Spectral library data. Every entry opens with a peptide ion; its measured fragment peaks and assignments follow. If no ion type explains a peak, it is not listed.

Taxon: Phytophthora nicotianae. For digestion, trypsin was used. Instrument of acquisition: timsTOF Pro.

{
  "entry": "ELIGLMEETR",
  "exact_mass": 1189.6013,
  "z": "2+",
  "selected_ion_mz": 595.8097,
  "mz_array": [215.141, 243.136, 276.168, 338.208, 356.221, 395.230, 405.210, 413.240, 498.331, 508.309, 526.324, 534.253, 665.294, 778.379, 817.392, 835.402, 948.485, 1061.570],
  "intensity_array": [2, 3, 1, 2, 1, 5, 2, 2, 1, 2, 2, 11, 41, 17, 2, 100, 43, 2],
  "assignment": ["a2", "b2", "y2", "b3-H2O", "b3", "b4-H2O", "y3", "b4", "a5", "b5-H2O", "b5", "y4", "y5", "y6", "y7-H2O", "y7", "y8", "y9"]
}
Confidence in the match: 99%

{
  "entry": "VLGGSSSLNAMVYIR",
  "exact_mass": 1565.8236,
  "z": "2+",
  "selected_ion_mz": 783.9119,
  "mz_array": [501.269, 550.338, 681.376, 683.381, 752.417, 866.459, 979.545, 1066.567, 1116.577, 1354.685, 1467.762],
  "intensity_array": [13, 16, 21, 17, 22, 38, 12, 50, 12, 100, 33],
  "assignment": ["b6", "y4", "y5", "b8-H2O", "y6", "y7", "y8", "y9", "b12", "y13", "y14"]
}
Confidence in the match: 90%

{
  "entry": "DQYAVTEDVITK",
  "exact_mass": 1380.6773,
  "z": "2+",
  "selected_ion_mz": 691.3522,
  "mz_array": [244.096, 346.129, 361.250, 390.135, 407.158, 445.195, 460.315, 461.171, 478.195, 549.267, 560.243, 575.342, 577.266, 704.387, 787.421, 805.434, 904.503, 922.384, 975.541, 1138.606, 1249.645, 1381.689],
  "intensity_array": [16, 3, 4, 4, 26, 5, 5, 8, 27, 7, 4, 9, 14, 17, 3, 100, 83, 2, 83, 76, 3, 11],
  "assignment": ["b2", "internal-TED", "y3", "b3-NH3", "b3", "internal-VTED", "y4", "b4-NH3", "b4", "a5", "b5-NH3", "y5", "b5", "y6", "y7-H2O", "y7", "y8", "b8", "y9", "y10", "y11-NH3", "prec"]
}
Confidence in the match: 99%

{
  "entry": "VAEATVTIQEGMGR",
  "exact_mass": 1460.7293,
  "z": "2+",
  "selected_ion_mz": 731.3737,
  "mz_array": [300.154, 371.198, 420.204, 454.234, 472.245, 549.249, 553.298, 571.309, 654.347, 677.309, 767.433, 785.447, 790.388, 891.436, 990.505, 1091.555, 1145.583, 1162.592, 1273.620, 1461.737],
  "intensity_array": [7, 9, 4, 10, 10, 9, 22, 13, 11, 38, 11, 4, 39, 100, 53, 37, 8, 17, 17, 63],
  "assignment": ["b3", "b4", "y4", "b5-H2O", "b5", "y5", "b6-H2O", "b6", "b7-H2O", "y6", "b8-H2O", "b8", "y7", "y8", "y9", "y10", "y11-NH3", "y11", "y12-H2O", "prec"]
}
Confidence in the match: 99%